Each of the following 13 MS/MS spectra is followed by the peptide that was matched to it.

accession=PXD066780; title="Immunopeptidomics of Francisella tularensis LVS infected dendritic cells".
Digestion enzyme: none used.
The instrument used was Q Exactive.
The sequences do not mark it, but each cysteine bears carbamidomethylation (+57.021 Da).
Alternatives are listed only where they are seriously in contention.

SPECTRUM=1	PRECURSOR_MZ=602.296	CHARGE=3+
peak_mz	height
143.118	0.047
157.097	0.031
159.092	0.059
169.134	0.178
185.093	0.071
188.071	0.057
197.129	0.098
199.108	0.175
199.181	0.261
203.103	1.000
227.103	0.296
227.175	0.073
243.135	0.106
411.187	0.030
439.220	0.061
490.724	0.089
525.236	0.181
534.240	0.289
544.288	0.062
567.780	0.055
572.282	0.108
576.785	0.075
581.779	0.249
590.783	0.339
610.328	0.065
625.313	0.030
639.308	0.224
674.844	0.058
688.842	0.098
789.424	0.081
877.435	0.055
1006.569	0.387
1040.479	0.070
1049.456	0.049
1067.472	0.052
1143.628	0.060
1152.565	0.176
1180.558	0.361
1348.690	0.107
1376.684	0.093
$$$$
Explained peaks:
169.134,PV-CO internal
185.093,y2-H2O
197.129,PV internal
199.108,PE-CO internal
203.103,y2
227.103,PE internal
411.187,y4-H2O
490.724,b7²⁺
525.236,b8-H2O²⁺
534.240,b8²⁺
581.779,b9-H2O²⁺
590.783,b9²⁺
625.313,y6
639.308,b10²⁺
688.842,b11²⁺
1049.456,b8-H2O
1067.472,b8
1152.565,a9
1180.558,b9
1348.690,a11
1376.684,b11
First choice: VYTRYHCSLPVPEPS (prob. 0.90)
Modified residues: only the fixed ones
Calculated monoisotopic mass: 1803.8614 Da
Cleavages seen: 6 of 14
Protein: Cytokine receptor common subunit beta (Csf2rb, P26955)
Organism: Mus musculus

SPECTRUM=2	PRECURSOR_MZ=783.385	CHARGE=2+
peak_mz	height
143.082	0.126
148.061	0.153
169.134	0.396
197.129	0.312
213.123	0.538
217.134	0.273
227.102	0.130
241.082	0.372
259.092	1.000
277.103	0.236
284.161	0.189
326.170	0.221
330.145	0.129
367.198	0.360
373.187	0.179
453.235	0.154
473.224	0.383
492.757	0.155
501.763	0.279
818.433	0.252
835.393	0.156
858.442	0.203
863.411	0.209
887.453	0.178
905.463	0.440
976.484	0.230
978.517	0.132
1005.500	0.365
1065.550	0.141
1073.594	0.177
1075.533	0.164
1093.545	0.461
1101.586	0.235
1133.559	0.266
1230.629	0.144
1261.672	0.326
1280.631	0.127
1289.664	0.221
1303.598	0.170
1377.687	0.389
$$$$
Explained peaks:
148.061,y1
259.092,y2-H2O
277.103,y2
284.161,SPV internal
326.170,PVE internal
373.187,PFQ internal
473.224,y4
1005.500,y9
1065.550,a10
1075.533,b10-H2O
1093.545,b10
1133.559,y10
1261.672,a12
1280.631,y11
1289.664,b12
1377.687,y12
First choice: STPFQFRAASPVEE (prob. 0.99)
Modified residues: none
Calculated monoisotopic mass: 1564.7522 Da
Cleavages seen: 7 of 13
Protein: Tax1-binding protein 1 homolog (Tax1bp1, Q3UKC1)
Organism: Mus musculus

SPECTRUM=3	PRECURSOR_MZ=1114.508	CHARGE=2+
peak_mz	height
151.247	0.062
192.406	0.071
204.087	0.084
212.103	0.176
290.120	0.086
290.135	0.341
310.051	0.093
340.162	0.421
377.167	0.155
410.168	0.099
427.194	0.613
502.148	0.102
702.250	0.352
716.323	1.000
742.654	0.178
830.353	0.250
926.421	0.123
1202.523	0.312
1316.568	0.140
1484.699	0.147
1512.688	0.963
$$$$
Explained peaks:
212.103,NP internal
290.135,y3
340.162,QNP internal
377.167,y4
427.194,PNQS internal
702.250,b7
716.323,y7
926.421,b17²⁺
1202.523,b11
1316.568,b12
1484.699,a14
1512.688,b14
First choice: DDGHGGYKPFQNPVPNQSPSS (prob. 0.90)
Modified residues: none
Calculated monoisotopic mass: 2226.9930 Da
Cleavages seen: 6 of 20
Protein: Interleukin-4 receptor subunit alpha (Il4r, P16382)
Organism: Mus musculus

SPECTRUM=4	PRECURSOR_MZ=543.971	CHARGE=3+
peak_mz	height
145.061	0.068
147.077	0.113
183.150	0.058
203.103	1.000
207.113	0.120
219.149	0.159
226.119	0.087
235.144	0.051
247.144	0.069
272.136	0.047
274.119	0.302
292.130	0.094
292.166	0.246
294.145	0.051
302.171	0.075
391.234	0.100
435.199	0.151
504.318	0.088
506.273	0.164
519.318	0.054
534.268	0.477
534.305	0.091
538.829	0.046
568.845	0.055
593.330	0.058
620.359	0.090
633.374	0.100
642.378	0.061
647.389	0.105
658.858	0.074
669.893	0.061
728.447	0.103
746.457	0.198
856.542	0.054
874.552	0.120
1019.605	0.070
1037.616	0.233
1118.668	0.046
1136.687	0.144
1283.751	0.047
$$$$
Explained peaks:
145.061,b2
203.103,y2
274.119,b3-H2O
292.130,b3
302.171,y3
391.234,VYK internal
504.318,IYKV internal
538.829,y10²⁺
593.330,y5
620.359,y11²⁺
669.893,y12²⁺
First choice: GSFVYKGGKIYKVPS (prob. 0.99)
Modified residues: none
Calculated monoisotopic mass: 1628.8926 Da
Cleavages seen: 7 of 14

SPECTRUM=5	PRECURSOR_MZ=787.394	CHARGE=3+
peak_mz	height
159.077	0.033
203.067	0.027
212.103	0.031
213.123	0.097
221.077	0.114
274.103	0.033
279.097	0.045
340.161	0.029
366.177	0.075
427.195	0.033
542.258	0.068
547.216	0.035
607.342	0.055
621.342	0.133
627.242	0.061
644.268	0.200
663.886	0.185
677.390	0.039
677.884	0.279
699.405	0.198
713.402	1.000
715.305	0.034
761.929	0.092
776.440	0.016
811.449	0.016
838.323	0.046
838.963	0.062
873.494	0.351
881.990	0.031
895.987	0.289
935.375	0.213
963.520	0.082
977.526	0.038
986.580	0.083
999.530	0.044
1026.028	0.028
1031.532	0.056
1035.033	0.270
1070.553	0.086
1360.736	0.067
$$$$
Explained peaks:
159.077,AS internal
203.067,y2-H2O
221.077,y2
274.103,y3-H2O
279.097,YD internal
366.177,PPGN internal
547.216,PGNYD internal
621.342,b11²⁺
644.268,PPGNYD internal
677.884,b12²⁺
713.402,b13²⁺
761.929,b14²⁺
838.323,y8
838.963,b16²⁺
895.987,b17²⁺
935.375,y9
977.526,b18²⁺
1026.028,b19-H2O²⁺
1035.033,b19²⁺
1070.553,b20²⁺
First choice: LPPRNRGSVTYIAPPGNYDASD (prob. 0.90)
Modified residues: none
Calculated monoisotopic mass: 2359.1557 Da
Cleavages seen: 9 of 21
Protein: V-type proton ATPase catalytic subunit A (Atp6v1a, P50516)
Organism: Mus musculus

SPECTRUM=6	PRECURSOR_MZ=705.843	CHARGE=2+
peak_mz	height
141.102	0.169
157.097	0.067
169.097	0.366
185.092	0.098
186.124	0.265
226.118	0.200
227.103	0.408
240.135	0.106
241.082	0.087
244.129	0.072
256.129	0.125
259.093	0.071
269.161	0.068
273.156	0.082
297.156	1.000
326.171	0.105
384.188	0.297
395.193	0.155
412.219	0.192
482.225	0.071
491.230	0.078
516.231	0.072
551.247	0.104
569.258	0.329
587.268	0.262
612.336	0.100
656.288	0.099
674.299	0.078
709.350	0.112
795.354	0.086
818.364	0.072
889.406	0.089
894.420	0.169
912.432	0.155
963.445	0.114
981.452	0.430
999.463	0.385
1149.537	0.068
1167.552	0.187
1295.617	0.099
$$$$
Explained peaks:
141.102,AP-CO internal
157.097,SP-CO internal
169.097,AP internal
185.092,SP internal
226.118,y2-H2O
227.103,y2-NH3
241.082,b2-H2O
244.129,y2
256.129,SPA internal
259.093,b2
297.156,y3-H2O
326.171,PEV internal
384.188,SPAQ internal
395.193,y4-NH3
412.219,y4
482.225,y5-NH3
491.230,b9-H2O²⁺
516.231,b4
569.258,b5-H2O
587.268,b5
709.350,y7-H2O
795.354,b7-H2O
894.420,b8-H2O
912.432,b8
981.452,b9-H2O
999.463,b9
1149.537,b11-H2O
1167.552,b11
1295.617,b12
First choice: EEEKAPEVSPAQP (prob. 0.99)
Modified residues: none
Calculated monoisotopic mass: 1409.6674 Da
Cleavages seen: 7 of 12
Protein: Protein PRRC2C (Prrc2c, Q3TLH4)
Organism: Mus musculus

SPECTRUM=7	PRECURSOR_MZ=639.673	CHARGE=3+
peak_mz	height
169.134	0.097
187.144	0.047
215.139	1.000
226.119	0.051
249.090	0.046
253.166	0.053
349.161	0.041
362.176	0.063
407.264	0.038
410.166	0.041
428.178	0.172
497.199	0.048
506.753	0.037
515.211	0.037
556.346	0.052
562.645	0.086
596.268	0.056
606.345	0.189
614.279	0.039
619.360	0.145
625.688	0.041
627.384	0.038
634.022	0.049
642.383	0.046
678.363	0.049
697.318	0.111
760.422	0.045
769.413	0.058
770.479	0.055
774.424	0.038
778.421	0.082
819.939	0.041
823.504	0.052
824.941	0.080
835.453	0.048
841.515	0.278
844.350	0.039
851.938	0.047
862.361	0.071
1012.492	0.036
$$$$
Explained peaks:
215.139,y2
226.119,APG internal
249.090,TM(+15.99) internal
362.176,y3
428.178,PGASD internal
515.211,PGASDS internal
556.346,b5
678.363,b14²⁺
769.413,b16-H2O²⁺
770.479,b7
778.421,b16²⁺
823.504,b8-H2O
841.515,b8
851.938,b17²⁺
1012.492,y11-CH4SO
First choice: AKKEVTLAPGASDSVTM(+15.99)PV (prob. 0.90)
Modified residues: oxidation on M17
Calculated monoisotopic mass: 1915.9925 Da
Cleavages seen: 6 of 18
Protein: Protein-glutamine gamma-glutamyltransferase K (Tgm1, Q9JLF6)
Organism: Mus musculus

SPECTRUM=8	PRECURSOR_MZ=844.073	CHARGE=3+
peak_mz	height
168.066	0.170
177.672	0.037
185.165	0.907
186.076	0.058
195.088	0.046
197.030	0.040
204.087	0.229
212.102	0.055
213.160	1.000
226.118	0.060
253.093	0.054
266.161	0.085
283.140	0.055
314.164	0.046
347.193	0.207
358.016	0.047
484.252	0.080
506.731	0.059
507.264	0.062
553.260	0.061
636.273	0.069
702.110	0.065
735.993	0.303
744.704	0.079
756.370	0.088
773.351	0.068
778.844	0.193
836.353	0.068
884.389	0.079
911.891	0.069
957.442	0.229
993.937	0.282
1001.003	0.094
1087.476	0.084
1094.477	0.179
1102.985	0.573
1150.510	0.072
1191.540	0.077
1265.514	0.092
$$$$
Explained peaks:
185.165,a2
212.102,PN internal
213.160,b2
253.093,HD internal
266.161,HK internal
283.140,PNA internal
347.193,y3
484.252,y4
636.273,PNATHD internal
756.370,y7
773.351,y21³⁺
957.442,y9
1087.476,y10-NH3
1094.477,y20-NH3²⁺
1102.985,y20²⁺
1191.540,y11
First choice: IVLPNATHDYNTSFSNSNAHKAE (prob. 0.90)
Modified residues: none
Calculated monoisotopic mass: 2529.1884 Da
Cleavages seen: 7 of 22
Protein: Semaphorin-6D (Sema6d, Q76KF0)
Organism: Mus musculus

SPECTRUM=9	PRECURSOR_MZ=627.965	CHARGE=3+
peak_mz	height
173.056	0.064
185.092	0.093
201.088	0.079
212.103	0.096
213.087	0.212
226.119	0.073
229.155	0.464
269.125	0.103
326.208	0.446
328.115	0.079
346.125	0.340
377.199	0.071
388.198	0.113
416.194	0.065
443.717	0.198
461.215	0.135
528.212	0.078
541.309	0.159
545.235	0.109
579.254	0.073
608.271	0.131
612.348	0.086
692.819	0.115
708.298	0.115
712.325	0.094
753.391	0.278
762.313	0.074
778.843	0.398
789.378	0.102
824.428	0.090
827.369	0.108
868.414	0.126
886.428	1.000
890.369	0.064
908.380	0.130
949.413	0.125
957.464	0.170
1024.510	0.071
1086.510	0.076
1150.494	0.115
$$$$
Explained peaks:
173.056,b2
229.155,y2
326.208,y3
579.254,b5
712.325,b12-H2O²⁺
778.843,b13²⁺
827.369,b14²⁺
949.413,b8
1150.494,b10
First choice: GDSYRSPWSNKYDPPL (prob. 0.90)
Modified residues: none
Calculated monoisotopic mass: 1880.8693 Da
Cleavages seen: 6 of 15
Protein: F-actin-capping protein subunit beta (Capzb, P47757)
Organism: Mus musculus

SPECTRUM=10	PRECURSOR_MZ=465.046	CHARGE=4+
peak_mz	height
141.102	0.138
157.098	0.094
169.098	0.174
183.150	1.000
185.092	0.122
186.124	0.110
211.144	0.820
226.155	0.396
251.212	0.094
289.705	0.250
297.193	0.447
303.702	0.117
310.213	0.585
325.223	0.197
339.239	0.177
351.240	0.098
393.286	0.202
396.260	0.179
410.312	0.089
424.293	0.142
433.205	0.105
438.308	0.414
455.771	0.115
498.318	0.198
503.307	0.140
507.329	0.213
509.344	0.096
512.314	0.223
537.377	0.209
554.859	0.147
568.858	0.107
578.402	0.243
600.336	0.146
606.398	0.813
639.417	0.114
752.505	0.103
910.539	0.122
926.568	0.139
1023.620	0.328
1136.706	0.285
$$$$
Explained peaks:
183.150,a2
211.144,b2
297.193,PAK internal
310.213,y3-H2O
325.223,PKV internal
339.239,b3
410.312,a4
424.293,PKVV internal
438.308,b4
503.307,b10-H2O²⁺
507.329,PAKPL internal
512.314,b10²⁺
537.377,b5
568.858,b11²⁺
606.398,PAKPLV internal
639.417,PKVVKS internal
752.505,b7
1023.620,b10
1136.706,b11
First choice: IPKVVKSPSSLPAKPLVP (prob. 0.90)
Modified residues: none
Calculated monoisotopic mass: 1856.1499 Da
Cleavages seen: 7 of 17
Protein: SLAM family member 7 (Slamf7, Q8BHK6)
Organism: Mus musculus

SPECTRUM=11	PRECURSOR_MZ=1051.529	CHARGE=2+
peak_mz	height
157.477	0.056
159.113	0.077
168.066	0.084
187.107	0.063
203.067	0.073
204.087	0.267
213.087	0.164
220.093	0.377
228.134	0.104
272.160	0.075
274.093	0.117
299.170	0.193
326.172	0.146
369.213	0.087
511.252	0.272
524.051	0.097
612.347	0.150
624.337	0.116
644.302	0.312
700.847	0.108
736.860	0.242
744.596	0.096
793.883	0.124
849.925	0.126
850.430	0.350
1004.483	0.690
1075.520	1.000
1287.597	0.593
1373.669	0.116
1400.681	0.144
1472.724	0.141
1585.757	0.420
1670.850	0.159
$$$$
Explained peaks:
203.067,y2-NH3
213.087,PD internal
220.093,y2
228.134,b2
272.160,AIS internal
299.170,IAN internal
326.172,PDI internal
511.252,PDIAN internal
612.347,b5
624.337,PDIANI internal
644.302,b11²⁺
700.847,b12²⁺
849.925,b15²⁺
1004.483,b8
1075.520,b9
1287.597,b11
1400.681,b12
1585.757,b14
First choice: INRLDNYDAPDIANIAISN (prob. 0.99)
Modified residues: none
Calculated monoisotopic mass: 2101.0440 Da
Cleavages seen: 9 of 18

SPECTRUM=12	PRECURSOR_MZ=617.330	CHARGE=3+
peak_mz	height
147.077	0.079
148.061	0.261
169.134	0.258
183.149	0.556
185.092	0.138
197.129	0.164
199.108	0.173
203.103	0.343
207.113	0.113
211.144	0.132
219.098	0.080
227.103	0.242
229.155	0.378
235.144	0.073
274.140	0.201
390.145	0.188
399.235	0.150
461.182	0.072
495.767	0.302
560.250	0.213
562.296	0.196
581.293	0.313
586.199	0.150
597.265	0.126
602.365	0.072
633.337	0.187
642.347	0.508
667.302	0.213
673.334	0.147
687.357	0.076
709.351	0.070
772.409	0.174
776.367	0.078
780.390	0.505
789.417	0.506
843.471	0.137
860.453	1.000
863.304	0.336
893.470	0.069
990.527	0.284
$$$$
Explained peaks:
148.061,y1
183.149,PI-CO internal
211.144,PI internal
219.098,y2
399.235,AQKA internal
495.767,y9²⁺
581.293,y5
642.347,b6
709.351,y6
780.390,y7
789.417,b7
860.453,b8
893.470,y8
990.527,y9
First choice: KALEEAFAPIAQKAYAE (prob. 0.99)
Modified residues: none
Calculated monoisotopic mass: 1848.9622 Da
Cleavages seen: 9 of 16
Protein: Chaperone protein DnaK (dnaK, Q2A328)
Organism: Francisella tularensis

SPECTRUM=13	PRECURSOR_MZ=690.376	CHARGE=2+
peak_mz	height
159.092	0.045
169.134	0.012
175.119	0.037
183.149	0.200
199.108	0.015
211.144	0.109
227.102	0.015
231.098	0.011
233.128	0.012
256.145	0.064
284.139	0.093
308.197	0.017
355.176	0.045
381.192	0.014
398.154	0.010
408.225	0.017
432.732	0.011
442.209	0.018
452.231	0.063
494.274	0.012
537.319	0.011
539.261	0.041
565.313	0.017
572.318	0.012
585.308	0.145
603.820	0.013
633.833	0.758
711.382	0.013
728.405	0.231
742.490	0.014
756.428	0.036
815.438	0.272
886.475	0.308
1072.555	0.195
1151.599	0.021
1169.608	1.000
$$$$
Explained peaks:
159.092,imm W
175.119,y1
183.149,a2
211.144,b2
256.145,PW-CO internal
284.139,PW internal
308.197,b3
355.176,PWA internal
381.192,PPW internal
408.225,y7²⁺
442.209,PWAS internal
452.231,PPWA internal
494.274,b4
537.319,a5
539.261,PPWAS internal
565.313,b5
585.308,y10²⁺
633.833,y11²⁺
711.382,y6-NH3
728.405,y6
815.438,y7
886.475,y8
1072.555,y9
1151.599,y10-H2O
1169.608,y10
First choice: LPPWASPQTVQR (prob. 0.99)
Modified residues: none
Calculated monoisotopic mass: 1378.7357 Da
Cleavages seen: 7 of 11
Protein: Lysosomal acid phosphatase (Acp2, P24638)
Organism: Mus musculus